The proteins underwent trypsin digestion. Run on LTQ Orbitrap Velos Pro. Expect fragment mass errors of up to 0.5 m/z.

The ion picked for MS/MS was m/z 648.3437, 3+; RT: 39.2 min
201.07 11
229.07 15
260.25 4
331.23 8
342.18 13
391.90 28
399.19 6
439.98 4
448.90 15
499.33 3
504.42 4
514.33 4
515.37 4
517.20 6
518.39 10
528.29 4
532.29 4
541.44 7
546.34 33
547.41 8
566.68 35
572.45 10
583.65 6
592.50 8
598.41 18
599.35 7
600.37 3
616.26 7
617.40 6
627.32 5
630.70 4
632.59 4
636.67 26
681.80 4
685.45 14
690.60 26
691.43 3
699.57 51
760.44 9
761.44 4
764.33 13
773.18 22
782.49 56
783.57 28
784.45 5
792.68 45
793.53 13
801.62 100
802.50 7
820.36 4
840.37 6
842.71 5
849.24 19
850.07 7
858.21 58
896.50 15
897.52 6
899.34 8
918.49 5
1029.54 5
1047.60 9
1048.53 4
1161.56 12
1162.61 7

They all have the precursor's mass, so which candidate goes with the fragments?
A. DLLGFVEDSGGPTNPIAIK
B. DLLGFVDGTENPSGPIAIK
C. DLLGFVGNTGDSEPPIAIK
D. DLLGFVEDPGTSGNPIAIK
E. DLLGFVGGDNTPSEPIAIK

Result: B, DLLGFVDGTENPSGPIAIK. The counts of b and y ions that match are 12 for A, 22 for B, 11 for C, 12 for D and 12 for E.

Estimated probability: 99%
Fragment assignments: 801.62 y(16)++, 858.21 y(17)++, 782.49 y(8)+, 699.57 y(14)++, 546.34 b(5)+, 783.57 y(8)+ 13C, 391.90 y(8)++, 690.60 y(14)-H2O++, 773.18 y(15)++, 598.41 y(6)+, 896.50 y(9)+, 448.90 y(9)++, 229.07 b(2)+, 685.45 y(7)+, 342.18 b(3)+, 1161.56 b(11)+, 201.07 a(2)+, 572.45 b(11)-H2O++, 518.39 a(5)+, 1047.60 b(10)+, 760.44 b(7)+, 592.50 y(12)++, 331.23 y(3)+, 899.34 b(18)++, 547.41 b(5)+ 13C, 599.35 y(6)+ 13C, 1162.61 b(11)+ 13C, 541.44 y(5)+, 399.19 b(4)+, 897.52 y(9)+ 13C, 1029.54 b(10)-H2O+, 918.49 b(9)+, 627.32 b(6)-H2O+, 504.42 y(10)-H2O++, 528.29 b(5)-H2O+, 515.37 b(10)-H2O++, 260.25 y(2)+, 761.44 b(7)+ 13C, 1048.53 b(10)+ 13C